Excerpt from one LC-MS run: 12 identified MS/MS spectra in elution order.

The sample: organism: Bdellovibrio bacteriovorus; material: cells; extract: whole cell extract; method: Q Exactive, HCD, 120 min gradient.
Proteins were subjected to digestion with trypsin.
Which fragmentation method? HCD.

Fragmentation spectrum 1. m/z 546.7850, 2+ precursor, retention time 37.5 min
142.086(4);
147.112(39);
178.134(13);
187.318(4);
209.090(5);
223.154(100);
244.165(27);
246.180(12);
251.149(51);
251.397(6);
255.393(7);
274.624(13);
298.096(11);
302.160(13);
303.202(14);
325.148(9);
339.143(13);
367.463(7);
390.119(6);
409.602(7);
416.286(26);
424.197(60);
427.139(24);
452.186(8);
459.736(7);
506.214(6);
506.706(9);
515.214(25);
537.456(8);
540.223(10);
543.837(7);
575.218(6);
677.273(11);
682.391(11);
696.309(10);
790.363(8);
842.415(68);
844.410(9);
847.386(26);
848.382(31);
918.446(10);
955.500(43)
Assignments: {"y1 +K": 147.112, "y2 +V": 246.180, "y3 +G": 303.202, "y4 +L": 416.286, "y6 +HE": 682.391, "y7 +C[+57.0215]": 842.415, "y8 +I": 955.500, "b2 +HI": 251.149, "b4^2+ +C[+57.0215]H": 274.624, "b5 +E": 677.273, "b5^2+": 339.143, "b6 +L": 790.363, "b7 +G": 847.386, "b7^2+": 424.197, "a2": 223.154, "int(C[+57.0215]H)": 298.096, "int(C[+57.0215]HE)": 427.139, "int(IC[+57.0215]HE)": 540.223}
Candidates, best first:
1. HIC[+57.0215]HELGVK | 0.99
Error: +0.8 ppm | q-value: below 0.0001 | Order not fixed by the main ion series: none

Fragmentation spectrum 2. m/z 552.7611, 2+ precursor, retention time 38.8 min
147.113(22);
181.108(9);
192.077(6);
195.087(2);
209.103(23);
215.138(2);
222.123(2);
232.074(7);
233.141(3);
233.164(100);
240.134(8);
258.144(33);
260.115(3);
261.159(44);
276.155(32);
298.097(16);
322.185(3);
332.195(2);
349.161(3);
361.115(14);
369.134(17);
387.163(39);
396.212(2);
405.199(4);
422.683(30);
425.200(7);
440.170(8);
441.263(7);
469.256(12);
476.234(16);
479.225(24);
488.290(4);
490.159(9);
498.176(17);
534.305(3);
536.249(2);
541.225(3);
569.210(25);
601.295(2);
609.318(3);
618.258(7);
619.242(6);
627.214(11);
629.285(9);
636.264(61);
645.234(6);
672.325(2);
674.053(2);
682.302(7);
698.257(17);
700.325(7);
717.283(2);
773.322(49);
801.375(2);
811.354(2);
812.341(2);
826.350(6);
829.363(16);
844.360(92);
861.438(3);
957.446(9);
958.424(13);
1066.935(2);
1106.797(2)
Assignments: {"y1 +K": 147.113, "y2 +E": 276.155, "y3 +E": 405.199, "y4 +A": 476.234, "y5 +C[+57.0215]": 636.264, "y6 +H": 773.322, "y6^2+": 387.163, "y7 +A": 844.360, "y7^2+": 422.683, "y8 +L": 957.446, "y8^2+": 479.225, "b2 +FL": 261.159, "b3 +A": 332.195, "b4 +H": 469.256, "b5 +C[+57.0215]": 629.285, "b6 +A": 700.325, "b7 +E": 829.363, "y2-H2O": 258.144, "y5-H2O": 618.258, "y5-NH3": 619.242, "y7-H2O": 826.350, "b7-H2O": 811.354, "a2": 233.164, "a4": 441.263, "a6": 672.325, "int(AH-CO)": 181.108, "int(AH)": 209.103, "int(C[+57.0215]A)": 232.074, "int(HC[+57.0215])": 298.097, "int(LAH)": 322.185, "int(C[+57.0215]AE)": 361.115, "int(AHC[+57.0215])": 369.134, "int(AHC[+57.0215]A)": 440.170, "int(C[+57.0215]AEE)": 490.159, "int(HC[+57.0215]AE)": 498.176}
Candidates, best first:
1. FLAHC[+57.0215]AEEK | 0.99
Error: +0.6 ppm | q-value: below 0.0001 | Protein's organism: Bdellovibrio bacteriovorus | Order not fixed by the main ion series: none

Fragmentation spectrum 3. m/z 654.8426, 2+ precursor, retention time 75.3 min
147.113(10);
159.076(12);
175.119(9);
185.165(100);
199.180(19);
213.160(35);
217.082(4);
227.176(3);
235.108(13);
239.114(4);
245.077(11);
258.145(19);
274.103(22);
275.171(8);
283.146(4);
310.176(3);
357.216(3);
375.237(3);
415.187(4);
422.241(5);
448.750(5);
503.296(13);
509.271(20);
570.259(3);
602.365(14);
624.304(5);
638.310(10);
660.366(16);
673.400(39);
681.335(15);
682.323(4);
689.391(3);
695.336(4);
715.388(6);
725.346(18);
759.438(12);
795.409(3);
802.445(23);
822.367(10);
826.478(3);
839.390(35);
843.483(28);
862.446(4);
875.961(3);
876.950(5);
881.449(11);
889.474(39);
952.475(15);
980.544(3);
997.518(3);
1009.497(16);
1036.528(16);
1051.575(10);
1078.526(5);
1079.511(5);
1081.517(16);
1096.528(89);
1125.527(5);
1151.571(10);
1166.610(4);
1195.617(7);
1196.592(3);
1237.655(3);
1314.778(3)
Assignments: {"y1 +K": 147.113, "y2 +Q": 275.171, "y3 +F": 422.241, "y4 +S": 509.271, "y5 +E": 638.310, "y6 +S": 725.346, "y7 +N": 839.390, "y8 +L": 952.475, "y9 +G": 1009.497, "y10 +S": 1096.528, "b2 +LV": 213.160, "b4 +SG": 357.216, "y2-NH3": 258.145, "y7-NH3": 822.367, "y10-H2O": 1078.526, "y10-NH3": 1079.511, "a2": 185.165, "int(SE)": 217.082, "int(SF)": 235.108}
Candidates, best first:
1. LVSGLNSESFQK | 0.99
Error: -1.1 ppm | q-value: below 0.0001 | Protein's organism: Bdellovibrio bacteriovorus | Order not fixed by the main ion series: L1-V2
Probable second peptide in the scan: SADFSEAVQTVR [z=2] - b2 159.076, y1 175.119, b3 274.103, y3 375.237, y4 503.296, y5 602.365, y6 673.400, y7 802.445, y8 889.474, y10 1151.571

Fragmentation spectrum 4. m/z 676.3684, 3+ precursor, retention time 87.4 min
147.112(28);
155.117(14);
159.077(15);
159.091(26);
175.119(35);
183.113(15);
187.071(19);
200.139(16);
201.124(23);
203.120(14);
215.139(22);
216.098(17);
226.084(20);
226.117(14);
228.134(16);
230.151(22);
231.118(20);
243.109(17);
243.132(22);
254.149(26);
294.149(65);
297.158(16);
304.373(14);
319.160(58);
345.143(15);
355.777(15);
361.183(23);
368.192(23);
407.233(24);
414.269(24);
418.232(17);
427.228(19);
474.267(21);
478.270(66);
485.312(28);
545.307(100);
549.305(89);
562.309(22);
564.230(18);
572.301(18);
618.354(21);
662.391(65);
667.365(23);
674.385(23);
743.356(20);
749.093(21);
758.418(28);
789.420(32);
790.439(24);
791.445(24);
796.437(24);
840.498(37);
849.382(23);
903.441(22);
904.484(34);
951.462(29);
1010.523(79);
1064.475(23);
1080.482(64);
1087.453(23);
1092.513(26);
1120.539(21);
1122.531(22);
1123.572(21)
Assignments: {"y1 +K": 147.112, "y2 +M[+15.9949]": 294.149, "y3 +I": 407.233, "y4 +A": 478.270, "y5 +A": 549.305, "y6 +L": 662.391, "y7 +Q": 790.439, "y8 +N": 904.484, "b2 +AD": 187.071, "b10": 1010.523, "b11^2+ +I": 562.309, "y2-CH4SO": 230.151, "y4-CH4SO": 414.269, "y8-CH4SO": 840.498, "b5-H2O^2+": 254.149, "a2": 159.077, "int(PAAQ)": 368.192, "int(NQLA)": 427.228}
Candidates, best first:
1. ADLKPAAQTNINQLAAIM[+15.9949]K | 0.99
Error: -2.3 ppm | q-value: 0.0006 | Protein's organism: Bdellovibrio bacteriovorus | Order not fixed by the main ion series: A1-D2, L3-N10

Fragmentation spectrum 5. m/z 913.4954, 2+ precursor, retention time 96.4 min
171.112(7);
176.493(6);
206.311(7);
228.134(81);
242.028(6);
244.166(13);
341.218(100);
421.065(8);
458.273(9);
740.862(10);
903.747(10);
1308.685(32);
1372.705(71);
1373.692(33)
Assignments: {"y2 +PK": 244.166, "y13": 1372.705, "b2 +VQ": 228.134, "b3 +L": 341.218, "y13-CH4SO": 1308.685, "int(AV)": 171.112}
Candidates, best first:
1. VQLIPSSQGAVQM[+15.9949]NLPK | 0.90
Error: -0.3 ppm | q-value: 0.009 | Protein's organism: Bdellovibrio bacteriovorus | Order not fixed by the main ion series: V1-Q2, P5-L15, P16-K17

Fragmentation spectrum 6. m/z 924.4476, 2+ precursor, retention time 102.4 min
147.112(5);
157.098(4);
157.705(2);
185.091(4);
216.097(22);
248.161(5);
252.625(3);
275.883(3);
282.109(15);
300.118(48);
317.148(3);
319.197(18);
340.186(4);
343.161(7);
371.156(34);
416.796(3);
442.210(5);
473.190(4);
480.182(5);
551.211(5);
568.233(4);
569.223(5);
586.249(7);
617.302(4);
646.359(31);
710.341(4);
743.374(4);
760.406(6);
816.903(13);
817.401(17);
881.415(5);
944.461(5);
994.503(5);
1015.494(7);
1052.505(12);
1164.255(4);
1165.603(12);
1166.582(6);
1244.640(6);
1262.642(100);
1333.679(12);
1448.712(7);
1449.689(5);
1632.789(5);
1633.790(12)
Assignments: {"y1 +K": 147.112, "y2 +T": 248.161, "y3 +A": 319.197, "y6 +PMV": 646.359, "y7 +N": 760.406, "y9 +EY": 1052.505, "y10 +L": 1165.603, "y11 +P": 1262.642, "y12 +A": 1333.679, "y13 +D": 1448.712, "y15 +PS": 1632.789, "y15^2+": 816.903, "b2 +TN": 216.097, "b6": 586.249, "y7-NH3": 743.374, "y11-H2O": 1244.640, "b6-H2O": 568.233, "b6-NH3": 569.223, "int(PS-CO)": 157.098, "int(PS)": 185.091, "int(PSD-H2O)": 282.109, "int(PSD)": 300.118, "int(PLE)": 340.186, "int(PSDA)": 371.156, "int(NPMV)": 442.210, "y15^2+ M+1": 817.401}
Candidates, best first:
1. TNPSDAPLEYNPMVATK | 0.99
Error: +1.9 ppm | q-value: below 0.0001 | Protein's organism: Bdellovibrio bacteriovorus | Order not fixed by the main ion series: T1-N2, P3-S4, E9-Y10, P12-V14

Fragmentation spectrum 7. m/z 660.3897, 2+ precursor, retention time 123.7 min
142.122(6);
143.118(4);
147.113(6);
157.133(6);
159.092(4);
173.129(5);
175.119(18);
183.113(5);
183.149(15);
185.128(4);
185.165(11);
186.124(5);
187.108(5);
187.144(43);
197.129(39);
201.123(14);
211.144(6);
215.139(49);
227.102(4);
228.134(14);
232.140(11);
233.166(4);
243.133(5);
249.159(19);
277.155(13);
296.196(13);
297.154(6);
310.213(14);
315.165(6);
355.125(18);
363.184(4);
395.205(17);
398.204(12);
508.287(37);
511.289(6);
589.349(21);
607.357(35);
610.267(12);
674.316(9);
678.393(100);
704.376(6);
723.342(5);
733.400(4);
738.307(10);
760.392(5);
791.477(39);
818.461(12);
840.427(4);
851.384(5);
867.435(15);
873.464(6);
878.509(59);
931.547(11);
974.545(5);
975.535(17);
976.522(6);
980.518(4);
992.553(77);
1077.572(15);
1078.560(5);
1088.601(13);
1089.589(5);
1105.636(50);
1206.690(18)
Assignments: {"y1 +R": 175.119, "y2 +G": 232.140, "y3 +Y": 395.205, "y4 +L": 508.287, "y5 +V": 607.357, "y6 +A": 678.393, "y7 +I": 791.477, "y8 +S": 878.509, "y9 +N": 992.553, "y10 +L": 1105.636, "y11 +T": 1206.690, "b2 +IT": 215.139, "y9-H2O": 974.545, "y10-NH3": 1088.601, "b2-H2O": 197.129, "b3-H2O": 310.213, "b5-H2O": 511.289, "a2": 187.144, "int(IA-CO)": 157.133, "int(SI-CO)": 173.129, "int(SI-H2O)": 183.113, "int(IA)": 185.128, "int(SI)": 201.123, "int(LN)": 228.134, "int(LY-CO)": 249.159, "int(LY)": 277.155, "int(LNS-H2O)": 297.154, "int(LNS)": 315.165}
Candidates, best first:
1. ITLNSIAVLYGR | 0.99
Error: +3.0 ppm | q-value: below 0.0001 | Protein's organism: Bdellovibrio bacteriovorus | Order not fixed by the main ion series: none
Probable second peptide in the scan: IEPLYDGPLFR [z=2] - b2 243.133, y5 589.349, y6 704.376, y7 867.435, y8 980.518, y9 1077.572

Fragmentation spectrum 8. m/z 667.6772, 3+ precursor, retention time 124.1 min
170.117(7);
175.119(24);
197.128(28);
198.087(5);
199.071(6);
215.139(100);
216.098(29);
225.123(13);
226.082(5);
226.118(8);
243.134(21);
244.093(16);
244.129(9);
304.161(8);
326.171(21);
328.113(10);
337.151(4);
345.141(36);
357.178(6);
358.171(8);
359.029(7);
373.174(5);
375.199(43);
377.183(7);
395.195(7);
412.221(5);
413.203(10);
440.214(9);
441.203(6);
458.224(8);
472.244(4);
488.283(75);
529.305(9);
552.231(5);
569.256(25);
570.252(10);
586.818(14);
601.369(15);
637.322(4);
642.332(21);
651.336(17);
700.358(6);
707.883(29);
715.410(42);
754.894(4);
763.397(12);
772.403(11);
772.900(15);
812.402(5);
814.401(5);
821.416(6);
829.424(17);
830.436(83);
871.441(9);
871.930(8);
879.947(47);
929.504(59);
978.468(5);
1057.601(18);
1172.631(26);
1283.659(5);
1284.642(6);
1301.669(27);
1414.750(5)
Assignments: {"y1 +R": 175.119, "y2 +E": 304.161, "y3 +A": 375.199, "y4 +L": 488.283, "y5 +I": 601.369, "y6 +N": 715.410, "y7 +D": 830.436, "y8 +V": 929.504, "y9 +K": 1057.601, "y9^2+": 529.305, "y10 +D": 1172.631, "y10^2+": 586.818, "y11 +E": 1301.669, "y11^2+": 651.336, "y12 +I": 1414.750, "y12^2+": 707.883, "y13^2+ +E": 772.403, "y14^2+ +N": 829.424, "y15^2+ +T": 879.947, "b2 +EI": 243.134, "b4 +TN": 458.224, "b6 +EI": 700.358, "y3-NH3": 358.171, "y11-H2O": 1283.659, "y11-NH3": 1284.642, "y11-H2O^2+": 642.332, "y13-H2O^2+": 763.397, "y15-NH3^2+": 871.441, "b2-H2O": 225.123, "b3-H2O": 326.171, "b4-H2O": 440.214, "b4-NH3": 441.203, "b5-H2O": 569.256, "a2": 215.139, "int(TN-H2O)": 198.087, "int(TN)": 216.098, "int(NE-H2O)": 226.082, "int(NE)": 244.093, "int(DK)": 244.129, "int(TNE)": 345.141, "int(NEI)": 357.178, "int(EDK)": 373.174, "y13^2+ M+1": 772.900}
Candidates, best first:
1. EITNEIEDKVDNILAER | 0.99
Error: +1.8 ppm | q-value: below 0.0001 | Protein's organism: Bdellovibrio bacteriovorus | Order not fixed by the main ion series: E1-I2

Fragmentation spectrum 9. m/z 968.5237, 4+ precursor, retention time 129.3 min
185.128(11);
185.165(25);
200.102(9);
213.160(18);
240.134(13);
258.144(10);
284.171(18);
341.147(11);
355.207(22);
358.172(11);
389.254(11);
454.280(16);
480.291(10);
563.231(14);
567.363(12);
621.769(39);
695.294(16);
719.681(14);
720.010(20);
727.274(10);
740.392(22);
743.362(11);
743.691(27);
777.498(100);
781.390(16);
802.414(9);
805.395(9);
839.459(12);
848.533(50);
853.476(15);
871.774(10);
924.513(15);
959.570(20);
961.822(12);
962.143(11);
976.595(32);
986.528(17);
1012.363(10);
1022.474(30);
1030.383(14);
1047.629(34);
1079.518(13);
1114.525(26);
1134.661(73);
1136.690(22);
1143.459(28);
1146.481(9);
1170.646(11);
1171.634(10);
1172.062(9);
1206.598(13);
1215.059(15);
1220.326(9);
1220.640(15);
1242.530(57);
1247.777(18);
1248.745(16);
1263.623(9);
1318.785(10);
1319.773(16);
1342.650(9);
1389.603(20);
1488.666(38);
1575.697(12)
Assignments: {"y2 +HK": 284.171, "y3 +A": 355.207, "y4 +V": 454.280, "y5 +I": 567.363, "y7 +PI": 777.498, "y7^2+": 389.254, "y8 +A": 848.533, "y9 +Q": 976.595, "y10 +A": 1047.629, "y11 +S": 1134.661, "y13 +AI": 1318.785, "y34^3+": 1220.326, "b2 +VL": 213.160, "b11": 1242.530, "y9-NH3": 959.570, "y9-NH3^2+": 480.291, "a2": 185.165, "int(LA)": 185.128, "int(AQ)": 200.102, "int(PDQ)": 341.147, "int(SAQA)": 358.172, "int(PPEQC[+57.0215]D)": 727.274}
Candidates, best first:
1. VLPPEQC[+57.0215]DSESLVFVSKPDQLALAISAQAPIIVAHK | 0.90
Error: +1.4 ppm | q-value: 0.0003 | Protein's organism: Bdellovibrio bacteriovorus | Order not fixed by the main ion series: V1-L2, P3-S11, L12-L23, A24-I25, P30-I31, H35-K36

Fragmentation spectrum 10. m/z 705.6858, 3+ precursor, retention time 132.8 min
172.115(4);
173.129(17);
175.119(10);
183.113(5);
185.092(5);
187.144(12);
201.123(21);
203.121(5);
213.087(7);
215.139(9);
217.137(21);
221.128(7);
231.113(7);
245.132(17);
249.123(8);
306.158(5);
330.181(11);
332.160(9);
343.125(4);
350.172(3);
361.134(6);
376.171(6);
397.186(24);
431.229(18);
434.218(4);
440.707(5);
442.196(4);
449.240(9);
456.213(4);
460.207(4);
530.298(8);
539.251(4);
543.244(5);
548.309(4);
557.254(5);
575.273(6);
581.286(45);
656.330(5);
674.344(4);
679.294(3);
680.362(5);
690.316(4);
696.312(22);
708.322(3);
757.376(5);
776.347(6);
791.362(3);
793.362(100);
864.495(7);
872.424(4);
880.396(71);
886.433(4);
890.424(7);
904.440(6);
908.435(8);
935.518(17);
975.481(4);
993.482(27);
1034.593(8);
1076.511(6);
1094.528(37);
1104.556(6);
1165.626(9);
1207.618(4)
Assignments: {"y1 +R": 175.119, "y2 +M": 306.158, "y3 +Q": 434.218, "y4 +F": 581.286, "y5 +D": 696.312, "y6 +P": 793.362, "y6^2+": 397.186, "y7 +S": 880.396, "y7^2+": 440.707, "y8 +L": 993.482, "y9 +T": 1094.528, "y10 +I": 1207.618, "b2 +VT": 201.123, "b4 +FT": 449.240, "b5 +V": 548.309, "b9": 908.435, "y9-H2O": 1076.511, "y9-NH3^2+": 539.251, "b2-H2O": 183.113, "b3-H2O": 330.181, "b4-H2O": 431.229, "b5-H2O": 530.298, "b7-H2O": 674.344, "b9-H2O": 890.424, "b11-H2O": 1104.556, "a2": 173.129, "int(SP)": 185.092, "int(TI-CO)": 187.144, "int(PD)": 213.087, "int(TI)": 215.139, "int(TF-CO)": 221.128, "int(TF-H2O)": 231.113, "int(TF)": 249.123, "int(TFT-H2O)": 332.160, "int(TFT)": 350.172, "int(GSDT)": 361.134}
Candidates, best first:
1. VTFTVGSDTITLSPDFQMR | 0.99
Error: +0.1 ppm | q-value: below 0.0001 | Protein's organism: Bdellovibrio bacteriovorus | Order not fixed by the main ion series: V1-T2, F3-T4, G6-T9

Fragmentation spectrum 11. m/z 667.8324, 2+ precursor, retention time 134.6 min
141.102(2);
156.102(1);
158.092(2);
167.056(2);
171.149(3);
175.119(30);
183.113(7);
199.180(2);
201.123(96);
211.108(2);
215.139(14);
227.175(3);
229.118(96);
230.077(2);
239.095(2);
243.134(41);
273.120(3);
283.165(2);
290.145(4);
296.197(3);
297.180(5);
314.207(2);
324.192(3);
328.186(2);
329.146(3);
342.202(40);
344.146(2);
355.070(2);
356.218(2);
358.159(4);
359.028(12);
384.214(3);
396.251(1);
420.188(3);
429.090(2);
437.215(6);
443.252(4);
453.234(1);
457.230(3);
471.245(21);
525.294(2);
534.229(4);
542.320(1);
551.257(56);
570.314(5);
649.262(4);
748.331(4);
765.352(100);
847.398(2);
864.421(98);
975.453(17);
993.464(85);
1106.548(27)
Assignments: {"y1 +R": 175.119, "y2 +D": 290.145, "y3 +F": 437.215, "y4 +N": 551.257, "y6 +VD": 765.352, "y7 +V": 864.421, "y8 +E": 993.464, "y9 +L": 1106.548, "b2 +DL": 229.118, "b3 +L": 342.202, "b4 +E": 471.245, "b5 +V": 570.314, "y1-NH3": 158.092, "y2-NH3": 273.120, "y3-NH3": 420.188, "y4-NH3": 534.229, "y5-NH3": 649.262, "y6-NH3": 748.331, "y7-NH3": 847.398, "y8-H2O": 975.453, "b2-H2O": 211.108, "b3-H2O": 324.192, "b4-H2O": 453.234, "a2": 201.123, "a3": 314.207, "a4": 443.252, "a5": 542.320, "int(LL-CO)": 199.180, "int(LE-CO)": 215.139, "int(LL)": 227.175, "int(DN)": 230.077, "int(LE)": 243.134, "int(EVV)": 328.186, "int(VDN)": 329.146, "int(LLE)": 356.218}
Candidates, best first:
1. DLLEVVDNFDR | 0.99
Error: -0.9 ppm | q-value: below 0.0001 | Protein's organism: Bdellovibrio bacteriovorus | Order not fixed by the main ion series: D1-L2, V6-D7

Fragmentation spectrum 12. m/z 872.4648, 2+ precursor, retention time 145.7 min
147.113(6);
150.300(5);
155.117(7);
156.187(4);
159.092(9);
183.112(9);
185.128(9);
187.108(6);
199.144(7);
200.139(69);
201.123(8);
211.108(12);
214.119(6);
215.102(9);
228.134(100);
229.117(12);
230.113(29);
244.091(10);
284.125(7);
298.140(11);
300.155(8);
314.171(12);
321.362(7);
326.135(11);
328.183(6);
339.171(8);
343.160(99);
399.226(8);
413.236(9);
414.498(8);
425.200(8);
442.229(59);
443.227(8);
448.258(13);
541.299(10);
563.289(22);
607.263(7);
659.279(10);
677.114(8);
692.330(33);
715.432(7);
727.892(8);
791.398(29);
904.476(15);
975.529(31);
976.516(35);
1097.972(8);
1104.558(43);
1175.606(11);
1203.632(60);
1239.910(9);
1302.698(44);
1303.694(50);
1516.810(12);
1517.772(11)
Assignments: {"y1 +K": 147.113, "y4 +MGI": 448.258, "y5 +D": 563.289, "y6 +E": 692.330, "y7 +V": 791.398, "y8 +I": 904.476, "y9 +A": 975.529, "y10 +E": 1104.558, "y11 +V": 1203.632, "y12 +V": 1302.698, "y14 +DV": 1516.810, "b2 +NL": 228.134, "b3 +D": 343.160, "b4 +V": 442.229, "b5 +V": 541.299, "b2-NH3": 211.108, "b3-NH3": 326.135, "b4-NH3": 425.200, "a2": 200.139, "int(AI)": 185.128, "int(DV-CO)": 187.108, "int(VV)": 199.144, "int(LD-CO)": 201.123, "int(DV)": 215.102, "int(LD)": 229.117, "int(VEA)": 300.155, "int(DVV)": 314.171, "int(VVEA)": 399.226, "y12 M+1": 1303.694}
Candidates, best first:
1. NLDVVVEAIVEDMGIK | 0.99
Error: +1.5 ppm | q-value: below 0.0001 | Order not fixed by the main ion series: N1-L2, M13-I15